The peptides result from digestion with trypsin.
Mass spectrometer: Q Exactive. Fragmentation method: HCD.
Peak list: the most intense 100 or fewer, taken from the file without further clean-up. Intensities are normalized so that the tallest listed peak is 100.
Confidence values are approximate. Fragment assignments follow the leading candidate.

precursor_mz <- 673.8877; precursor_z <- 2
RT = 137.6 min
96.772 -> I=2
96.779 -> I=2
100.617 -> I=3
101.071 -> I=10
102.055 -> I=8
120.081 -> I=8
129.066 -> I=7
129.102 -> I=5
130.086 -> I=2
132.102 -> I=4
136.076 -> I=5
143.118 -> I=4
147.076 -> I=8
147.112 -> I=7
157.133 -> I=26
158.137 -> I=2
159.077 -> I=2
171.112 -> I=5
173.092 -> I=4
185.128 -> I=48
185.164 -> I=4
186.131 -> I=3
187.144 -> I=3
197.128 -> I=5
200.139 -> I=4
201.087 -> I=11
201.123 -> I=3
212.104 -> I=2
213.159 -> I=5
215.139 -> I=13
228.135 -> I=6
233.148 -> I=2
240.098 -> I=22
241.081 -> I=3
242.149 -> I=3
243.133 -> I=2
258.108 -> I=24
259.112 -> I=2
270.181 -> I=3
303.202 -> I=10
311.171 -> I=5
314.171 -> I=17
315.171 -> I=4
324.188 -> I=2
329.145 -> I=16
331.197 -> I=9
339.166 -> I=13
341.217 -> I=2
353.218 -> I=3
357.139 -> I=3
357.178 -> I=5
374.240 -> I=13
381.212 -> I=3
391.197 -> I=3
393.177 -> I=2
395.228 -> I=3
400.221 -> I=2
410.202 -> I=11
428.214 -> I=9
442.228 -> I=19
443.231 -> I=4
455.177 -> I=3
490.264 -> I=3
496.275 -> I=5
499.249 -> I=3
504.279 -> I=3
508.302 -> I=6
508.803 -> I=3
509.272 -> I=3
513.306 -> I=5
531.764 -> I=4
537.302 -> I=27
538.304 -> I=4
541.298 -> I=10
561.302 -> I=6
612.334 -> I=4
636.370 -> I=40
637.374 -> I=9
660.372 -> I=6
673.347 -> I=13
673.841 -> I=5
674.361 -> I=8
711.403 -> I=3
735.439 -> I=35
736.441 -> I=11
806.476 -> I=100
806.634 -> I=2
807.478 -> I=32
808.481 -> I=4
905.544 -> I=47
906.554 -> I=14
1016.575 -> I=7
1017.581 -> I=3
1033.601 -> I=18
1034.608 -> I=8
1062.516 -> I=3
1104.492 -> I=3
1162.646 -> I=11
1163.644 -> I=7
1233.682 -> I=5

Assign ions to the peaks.
101.071 (imm Q) | 102.055 (imm E) | 129.066 (AG internal) | 129.102 (y1-H2O) | 130.086 (y1-NH3) | 136.076 (imm Y) | 143.118 (VA-CO internal) | 147.112 (y1) | 157.133 (a2) | 158.137 (a2 iso1) | 171.112 (VA internal) | 173.092 (AE-CO internal) | 185.128 (b2) | 186.131 (b2 iso1) | 200.139 (QV-CO internal) | 201.087 (AE internal) | 228.135 (QV internal) | 240.098 (EQ-H2O internal) | 258.108 (EQ internal) | 259.112 (EQ internal iso1) | 270.181 (VAV internal) | 303.202 (y3) | 314.171 (b3) | 315.171 (b3 iso1) | 329.145 (AEQ internal) | 339.166 (EQV-H2O internal) | 357.178 (EQV internal) | 374.240 (y4) | 391.197 (VYAG internal) | 395.228 (y8-NH3++) | 428.214 (AEQV internal) | 442.228 (b4) | 443.231 (b4 iso1) | 513.306 (a5) | 537.302 (y5) | 538.304 (y5 iso1) | 541.298 (b5) | 612.334 (b6) | 636.370 (y6) | 637.374 (y6 iso1) | 711.403 (b7) | 735.439 (y7) | 736.441 (y7 iso1) | 806.476 (y8) | 807.478 (y8 iso1) | 808.481 (y8 iso2) | 905.544 (y9) | 906.554 (y9 iso1) | 1016.575 (y10-NH3) | 1017.581 (y10-NH3 iso1) | 1033.601 (y10) | 1034.608 (y10 iso1) | 1162.646 (y11) | 1163.644 (y11 iso1) | 1233.682 (y12)

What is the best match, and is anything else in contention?
LAEQVAVVYAGVK - secure